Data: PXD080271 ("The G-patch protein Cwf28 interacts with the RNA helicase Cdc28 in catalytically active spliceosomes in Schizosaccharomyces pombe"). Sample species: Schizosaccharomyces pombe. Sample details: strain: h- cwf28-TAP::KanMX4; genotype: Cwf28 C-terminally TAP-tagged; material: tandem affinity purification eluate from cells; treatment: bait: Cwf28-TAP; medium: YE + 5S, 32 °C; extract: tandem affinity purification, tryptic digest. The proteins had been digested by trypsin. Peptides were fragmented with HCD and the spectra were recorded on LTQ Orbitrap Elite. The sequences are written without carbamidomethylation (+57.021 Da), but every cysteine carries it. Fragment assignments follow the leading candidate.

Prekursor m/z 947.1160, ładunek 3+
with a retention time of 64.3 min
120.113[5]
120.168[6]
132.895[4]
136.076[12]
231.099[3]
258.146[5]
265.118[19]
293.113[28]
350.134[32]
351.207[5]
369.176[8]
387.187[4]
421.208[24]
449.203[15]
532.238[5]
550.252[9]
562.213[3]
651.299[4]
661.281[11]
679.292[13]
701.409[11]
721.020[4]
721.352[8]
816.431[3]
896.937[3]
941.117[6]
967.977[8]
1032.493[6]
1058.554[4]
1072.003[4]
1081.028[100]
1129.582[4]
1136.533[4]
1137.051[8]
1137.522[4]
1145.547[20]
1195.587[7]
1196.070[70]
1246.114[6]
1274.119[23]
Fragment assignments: 701.409 = y6; 351.207 = y6(2+); 816.431 = y7 +D; 1058.554 = y9 +IE; 967.977 = y17(2+); 1032.493 = y18(2+) +E; 1081.028 = y19(2+) +P; 1145.547 = y20(2+) +E; 1196.070 = y21(2+) +T; 1274.119 = y23(2+) +GV; 293.113 = b2 +YE; 350.134 = b3 +G; 449.203 = b4 +V; 550.252 = b5 +T; 679.292 = b6 +E; 1136.533 = y20-18(2+); 532.238 = b5-18; 661.281 = b6-18; 265.118 = a2; 421.208 = a4; 651.299 = a6; 941.117 = parent-18(3+); 231.099 = internal-TE; 258.146 = internal-GVT; 387.187 = internal-EGVT; 136.076 = immonium Y
Putative IDs:
- YEGVTEPEGEFELTEAIEDGPRPFK	90%
Molecular formula: C127H187N29O45; Calculated mass: 2838.3236 Da; Precursor mass error: +0.9 ppm; Bond coverage: 10 of 24; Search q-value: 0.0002; Precursor neutral mass: 2838.326 Da